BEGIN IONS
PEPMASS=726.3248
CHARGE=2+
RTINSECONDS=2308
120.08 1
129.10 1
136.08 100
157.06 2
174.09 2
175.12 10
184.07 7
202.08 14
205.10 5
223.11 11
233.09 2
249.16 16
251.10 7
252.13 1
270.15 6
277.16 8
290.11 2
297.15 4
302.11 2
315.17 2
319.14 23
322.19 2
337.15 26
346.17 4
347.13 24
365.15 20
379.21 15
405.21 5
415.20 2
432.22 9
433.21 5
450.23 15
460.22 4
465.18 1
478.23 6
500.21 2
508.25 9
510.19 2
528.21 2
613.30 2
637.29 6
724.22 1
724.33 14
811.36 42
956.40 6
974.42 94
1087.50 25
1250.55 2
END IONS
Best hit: GGSYIYSSEEGFR
Estimated probability: 99%
Mods: none; Elemental formula: C64H90N16O23; Monoisotopic mass: 1450.6365 Da; Species: Escherichia coli; Residues the ladder does not order: G1-S3
Explained peaks: 175.12 is y1 | 322.19 is y2 | 379.21 is y3 | 508.25 is y4 | 637.29 is y5 | 724.33 is y6 | 811.36 is y7 | 974.42 is y8 | 1087.50 is y9 | 202.08 is b3 | 365.15 is b4 | 478.23 is b5 | 956.40 is y8-H2O | 184.07 is b3-H2O | 347.13 is b4-H2O | 460.22 is b5-H2O | 174.09 is a3 | 337.15 is a4 | 450.23 is a5 | 205.10 is int. GF | 223.11 is int. SY-CO | 233.09 is int. SY-H2O | 249.16 is int. YI-CO | 251.10 is int. SY | 277.16 is int. YI | 120.08 is imm F | 136.08 is imm Y

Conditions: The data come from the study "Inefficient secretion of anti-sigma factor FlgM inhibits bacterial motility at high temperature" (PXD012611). The sample originates from Escherichia coli. SLS lysis with heat and sonication, reduction, alkylation, trypsin digestion, C18 cleanup; pooled peptides split into 6 high-pH fractions for library; nanoLC C18 on Q Exactive Plus, DDA top10 for library, DIA 19 windows for samples. Sample details: run type: fraction series; material: cells; pool: peptides of all growth temperatures (37°C and 42°C); extract: high pH reversed-phase peptide fraction. The peptides come from proteins digested with trypsin.